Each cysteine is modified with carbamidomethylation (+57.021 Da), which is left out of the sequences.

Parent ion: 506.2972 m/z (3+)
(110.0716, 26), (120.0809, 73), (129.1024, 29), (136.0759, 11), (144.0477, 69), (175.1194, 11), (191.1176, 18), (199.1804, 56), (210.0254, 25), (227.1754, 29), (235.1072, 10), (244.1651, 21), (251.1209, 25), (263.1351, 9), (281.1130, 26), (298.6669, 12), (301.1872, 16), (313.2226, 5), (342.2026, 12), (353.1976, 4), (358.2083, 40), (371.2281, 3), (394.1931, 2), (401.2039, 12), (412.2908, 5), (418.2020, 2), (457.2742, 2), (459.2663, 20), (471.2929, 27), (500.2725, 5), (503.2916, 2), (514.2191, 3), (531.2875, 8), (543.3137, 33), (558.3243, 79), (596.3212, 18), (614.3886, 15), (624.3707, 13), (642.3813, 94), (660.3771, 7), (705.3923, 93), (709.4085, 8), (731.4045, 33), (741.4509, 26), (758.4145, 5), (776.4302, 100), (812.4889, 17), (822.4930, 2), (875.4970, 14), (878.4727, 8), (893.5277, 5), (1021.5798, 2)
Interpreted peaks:
244.1651: y2 +PK
301.1872: y3 +G
358.2083: y4 +G
471.2929: y5 +L
558.3243: y6 +S
705.3923: y7 +F
353.1976: y7^2
776.4302: y8 +A
875.4970: y9 +V
313.2226: b3 +KLA
543.3137: b5 +TE
642.3813: b6 +V
741.4509: b7 +V
371.2281: b7^2
812.4889: b8 +A
129.1024: y1-H2O
758.4145: y8-H2O
624.3707: b6-H2O
614.3886: a6
235.1072: internal FS
401.2039: internal ATEV
120.0809: immonium F
Possible sequences:
* KLATEVVAFSLGGPK	confident, 99%
Modifications: none
Molecular formula: C70H117N17O20
Intensity explained: 61%
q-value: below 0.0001
Precursor neutral mass: 1515.870 Da

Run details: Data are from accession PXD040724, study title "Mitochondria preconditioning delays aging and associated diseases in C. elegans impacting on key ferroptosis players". Sampled organism(s): Caenorhabditis elegans. The peptides result from digestion with trypsin. The peptides were measured on Q Exactive.